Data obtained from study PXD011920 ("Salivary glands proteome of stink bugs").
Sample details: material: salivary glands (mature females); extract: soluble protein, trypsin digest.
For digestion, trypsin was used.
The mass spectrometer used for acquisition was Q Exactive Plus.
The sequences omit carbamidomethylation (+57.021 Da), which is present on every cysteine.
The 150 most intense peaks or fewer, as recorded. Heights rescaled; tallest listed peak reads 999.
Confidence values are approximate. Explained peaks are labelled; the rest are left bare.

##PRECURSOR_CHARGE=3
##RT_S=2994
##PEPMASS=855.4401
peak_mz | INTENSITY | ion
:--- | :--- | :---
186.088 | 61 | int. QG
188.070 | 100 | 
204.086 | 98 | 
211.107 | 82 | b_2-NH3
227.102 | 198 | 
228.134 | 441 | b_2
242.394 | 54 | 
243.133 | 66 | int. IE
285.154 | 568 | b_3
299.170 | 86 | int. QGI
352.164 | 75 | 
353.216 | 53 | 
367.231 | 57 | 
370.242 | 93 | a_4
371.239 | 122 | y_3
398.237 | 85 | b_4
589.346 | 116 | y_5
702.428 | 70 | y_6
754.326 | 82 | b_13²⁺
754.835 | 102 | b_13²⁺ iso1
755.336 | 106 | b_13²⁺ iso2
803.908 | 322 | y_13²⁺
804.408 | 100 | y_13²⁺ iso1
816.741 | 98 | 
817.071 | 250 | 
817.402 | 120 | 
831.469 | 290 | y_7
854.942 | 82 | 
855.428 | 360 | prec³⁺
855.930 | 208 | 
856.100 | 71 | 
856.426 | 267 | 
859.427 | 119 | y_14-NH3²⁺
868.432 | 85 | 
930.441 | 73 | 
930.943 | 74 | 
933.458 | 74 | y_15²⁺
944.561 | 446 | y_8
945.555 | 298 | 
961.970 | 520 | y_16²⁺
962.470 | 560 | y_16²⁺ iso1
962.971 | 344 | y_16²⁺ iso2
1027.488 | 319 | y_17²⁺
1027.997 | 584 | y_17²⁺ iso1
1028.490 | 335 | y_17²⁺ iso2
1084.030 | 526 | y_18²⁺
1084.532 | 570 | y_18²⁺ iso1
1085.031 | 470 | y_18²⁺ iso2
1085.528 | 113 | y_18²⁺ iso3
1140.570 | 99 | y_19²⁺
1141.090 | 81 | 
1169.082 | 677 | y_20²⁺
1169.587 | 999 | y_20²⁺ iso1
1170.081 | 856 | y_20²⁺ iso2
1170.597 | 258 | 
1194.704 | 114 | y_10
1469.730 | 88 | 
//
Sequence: VQGILMGMQHCDHIIEIAFPVR - 99%
Monoisotopic mass: 2563.2862 Da; Measured neutral mass: 2563.298 Da